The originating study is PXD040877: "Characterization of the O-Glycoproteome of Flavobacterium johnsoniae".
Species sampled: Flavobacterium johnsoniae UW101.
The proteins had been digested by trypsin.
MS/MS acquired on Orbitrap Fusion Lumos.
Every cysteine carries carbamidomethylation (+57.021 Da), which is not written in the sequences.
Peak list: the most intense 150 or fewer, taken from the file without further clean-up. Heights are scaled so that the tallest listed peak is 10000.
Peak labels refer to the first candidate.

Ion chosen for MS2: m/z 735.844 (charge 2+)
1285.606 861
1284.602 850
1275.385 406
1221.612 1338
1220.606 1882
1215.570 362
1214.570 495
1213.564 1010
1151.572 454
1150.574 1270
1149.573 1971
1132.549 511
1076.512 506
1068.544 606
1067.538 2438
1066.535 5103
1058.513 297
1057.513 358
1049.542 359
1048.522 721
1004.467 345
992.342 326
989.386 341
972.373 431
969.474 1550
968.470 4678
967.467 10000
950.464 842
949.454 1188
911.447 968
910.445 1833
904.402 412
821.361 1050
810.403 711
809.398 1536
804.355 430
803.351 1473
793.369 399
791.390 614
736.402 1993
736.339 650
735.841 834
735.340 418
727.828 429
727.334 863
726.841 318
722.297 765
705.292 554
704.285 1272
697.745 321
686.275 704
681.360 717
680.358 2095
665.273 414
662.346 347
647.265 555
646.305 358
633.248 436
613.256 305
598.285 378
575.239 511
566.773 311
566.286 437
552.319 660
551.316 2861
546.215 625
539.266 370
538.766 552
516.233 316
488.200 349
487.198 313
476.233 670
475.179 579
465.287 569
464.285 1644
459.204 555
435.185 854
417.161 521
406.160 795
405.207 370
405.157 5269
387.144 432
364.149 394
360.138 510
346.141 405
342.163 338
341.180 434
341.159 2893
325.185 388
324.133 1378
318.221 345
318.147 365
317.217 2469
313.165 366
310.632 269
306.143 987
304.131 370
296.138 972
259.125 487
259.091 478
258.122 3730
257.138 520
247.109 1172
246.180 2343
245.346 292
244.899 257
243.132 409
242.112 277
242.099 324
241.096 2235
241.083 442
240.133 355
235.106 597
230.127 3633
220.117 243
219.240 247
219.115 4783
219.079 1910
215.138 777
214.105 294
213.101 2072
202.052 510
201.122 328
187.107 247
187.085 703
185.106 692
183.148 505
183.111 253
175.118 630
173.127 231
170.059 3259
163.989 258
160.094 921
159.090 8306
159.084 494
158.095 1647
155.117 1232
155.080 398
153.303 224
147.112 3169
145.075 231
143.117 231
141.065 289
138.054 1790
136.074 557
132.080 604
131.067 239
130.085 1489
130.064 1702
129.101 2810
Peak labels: {"147.112": "y1 +K", "246.180": "y2 +V", "317.217": "y3 +A", "464.285": "y4 +F", "551.316": "y5 +S", "680.358": "y6 +E", "809.398": "y7 +E", "405.207": "y7²⁺", "910.445": "y8 +T", "967.467": "y9 +G", "1066.535": "y10 +V", "1213.564": "y11 +M[Oxidation]", "1284.602": "y12 +A", "258.122": "b2 +WA", "405.157": "b3 +M[Oxidation]", "129.101": "y1-H2O", "130.085": "y1-NH3", "662.346": "y6-H2O", "791.390": "y7-H2O", "949.454": "y9-H2O", "1048.522": "y10-H2O", "1149.573": "y11-CH4SO", "598.285": "y11-H2O²⁺", "1220.606": "y12-CH4SO", "341.159": "b3-CH4SO", "387.144": "b3-H2O", "230.127": "a2", "726.841": "precursor-H2O²⁺", "727.334": "precursor-NH3²⁺", "735.841": "precursor²⁺", "219.079": "int. AM[Oxidation]", "219.115": "int. M[Oxidation]V-CO", "235.106": "int. SF", "247.109": "int. M[Oxidation]V", "259.091": "int. EE", "304.131": "int. M[Oxidation]VG", "306.143": "int. SFA", "318.147": "int. AM[Oxidation]V", "346.141": "int. ESF-H2O", "360.138": "int. TEE", "364.149": "int. ESF", "417.161": "int. GTEE", "435.185": "int. ESFA", "159.090": "Imm-W", "160.094": "Imm-W 13C", "220.117": "int. M[Oxidation]V-CO 13C", "259.125": "b2 13C", "318.221": "y3 13C", "342.163": "b3-CH4SO 13C", "406.160": "b3 13C", "465.287": "y4 13C", "552.319": "y5 13C", "681.360": "y6 13C", "736.339": "precursor²⁺ 13C", "810.403": "y7 13C", "911.447": "y8 13C", "950.464": "y9-H2O 13C", "968.470": "y9 13C", "969.474": "y9 13C2", "1067.538": "y10 13C", "1068.544": "y10 13C2", "1150.574": "y11-CH4SO 13C", "1151.572": "y11-CH4SO 13C2", "1214.570": "y11 13C", "1215.570": "y11 13C2", "1221.612": "y12-CH4SO 13C", "1285.606": "y12 13C"}
Match: WAM[Oxidation]VGTEESFAVK, probability 0.99
Formula: C66H99N15O21S
Calculated monoisotopic mass: 1469.6861 Da
Intensity explained: 68%
Backbone bonds with an ion: 12 of 12
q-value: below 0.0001
From protein: Response regulator receiver protein (Fjoh_3821, A5FD81)
Organism: Flavobacterium johnsoniae